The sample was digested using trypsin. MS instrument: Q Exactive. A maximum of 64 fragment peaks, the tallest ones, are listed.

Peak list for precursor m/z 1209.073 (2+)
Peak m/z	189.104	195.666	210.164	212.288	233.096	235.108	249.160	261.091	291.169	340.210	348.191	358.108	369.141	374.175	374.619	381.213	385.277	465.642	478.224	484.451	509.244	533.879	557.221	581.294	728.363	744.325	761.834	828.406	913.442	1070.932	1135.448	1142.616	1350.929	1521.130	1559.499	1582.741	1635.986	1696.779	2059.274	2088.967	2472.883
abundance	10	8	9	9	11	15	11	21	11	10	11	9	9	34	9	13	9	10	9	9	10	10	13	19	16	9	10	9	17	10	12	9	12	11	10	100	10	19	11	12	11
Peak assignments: 381.213 y3; 581.294 y5; 728.363 y6; 913.442 y8; 1582.741 y14; 1696.779 y15; 261.091 b2; 374.175 b3; 233.096 a2; 235.108 internal YA; 348.191 internal LYA; 557.221 internal PSQDE
Possible peptides: {"EMLYALNPSQDEINAFAQ(+0.98)SFK": 0.85}
Mods: deamidation on Q18
Theoretical neutral mass: 2416.1257 Da
Intensity explained: 50%
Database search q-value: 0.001
Residues whose order the peaks leave open: E1-M2, Y4-L6, P8-I13, N14-A15, A17-Q18, S19-K21